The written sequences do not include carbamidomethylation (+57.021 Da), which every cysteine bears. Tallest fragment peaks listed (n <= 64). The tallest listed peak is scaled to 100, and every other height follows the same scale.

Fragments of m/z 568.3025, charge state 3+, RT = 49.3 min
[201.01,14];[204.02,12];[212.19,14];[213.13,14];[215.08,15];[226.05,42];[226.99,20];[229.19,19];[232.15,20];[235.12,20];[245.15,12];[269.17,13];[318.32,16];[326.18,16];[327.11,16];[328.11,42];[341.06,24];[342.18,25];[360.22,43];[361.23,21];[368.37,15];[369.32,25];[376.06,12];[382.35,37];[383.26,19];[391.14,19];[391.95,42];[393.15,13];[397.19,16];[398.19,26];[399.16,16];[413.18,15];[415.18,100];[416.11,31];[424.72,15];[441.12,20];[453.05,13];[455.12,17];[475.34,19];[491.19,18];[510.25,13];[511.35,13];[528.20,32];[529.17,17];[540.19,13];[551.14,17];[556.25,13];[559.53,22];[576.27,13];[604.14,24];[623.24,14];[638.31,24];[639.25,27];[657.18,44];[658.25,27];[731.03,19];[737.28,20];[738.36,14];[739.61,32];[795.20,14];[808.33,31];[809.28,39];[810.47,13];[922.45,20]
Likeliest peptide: VIDLYVEDVELPNGK (near certain)
Modified residues: none; Monoisotopic mass: 1701.8825 Da; Error: +1.8 ppm; Backbone bonds with an ion: 8 of 14; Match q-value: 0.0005; Protein: ADP-ribose pyrophosphatase (nudF, P54570); Protein positions: 19-33; Neutral mass: 1701.886 Da
Peak identities:
[201.01,14] [unassigned];[204.02,12] [y2];[212.19,14] [unassigned];[213.13,14] [b2];[215.08,15] [unassigned];[226.05,42] [unassigned];[226.99,20] [unassigned];[229.19,19] [unassigned];[232.15,20] [unassigned];[235.12,20] [unassigned];[245.15,12] [unassigned];[269.17,13] [unassigned];[318.32,16] [unassigned];[326.18,16] [unassigned];[327.11,16] [unassigned];[328.11,42] [b3];[341.06,24] [unassigned];[342.18,25] [unassigned];[360.22,43] [unassigned];[361.23,21] [unassigned];[368.37,15] [unassigned];[369.32,25] [unassigned];[376.06,12] [unassigned];[382.35,37] [unassigned];[383.26,19] [unassigned];[391.14,19] [unassigned];[391.95,42] [unassigned];[393.15,13] [unassigned];[397.19,16] [unassigned];[398.19,26] [unassigned];[399.16,16] [unassigned];[413.18,15] [unassigned];[415.18,100] [y4];[416.11,31] [y4 iso1];[424.72,15] [unassigned];[441.12,20] [b4];[453.05,13] [unassigned];[455.12,17] [unassigned];[475.34,19] [unassigned];[491.19,18] [unassigned];[510.25,13] [unassigned];[511.35,13] [unassigned];[528.20,32] [y5];[529.17,17] [unassigned];[540.19,13] [unassigned];[551.14,17] [unassigned];[556.25,13] [unassigned];[559.53,22] [unassigned];[576.27,13] [unassigned];[604.14,24] [b5];[623.24,14] [unassigned];[638.31,24] [unassigned];[639.25,27] [y6-H2O];[657.18,44] [y6];[658.25,27] [unassigned];[731.03,19] [unassigned];[737.28,20] [unassigned];[738.36,14] [unassigned];[739.61,32] [unassigned];[795.20,14] [unassigned];[808.33,31] [unassigned];[809.28,39] [unassigned];[810.47,13] [unassigned];[922.45,20] [unassigned]

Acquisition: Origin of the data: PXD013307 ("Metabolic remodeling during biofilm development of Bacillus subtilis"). The sample analysed here came from Bacillus subtilis subsp. subtilis NCIB 3610 = ATCC 6051 = DSM 10. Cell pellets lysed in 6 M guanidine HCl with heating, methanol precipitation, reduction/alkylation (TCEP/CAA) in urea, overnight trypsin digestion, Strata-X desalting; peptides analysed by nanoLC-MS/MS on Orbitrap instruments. Cleaved with trypsin. The spectra were recorded with HCD fragmentation. Fragment m/z values are accurate only to about 0.5.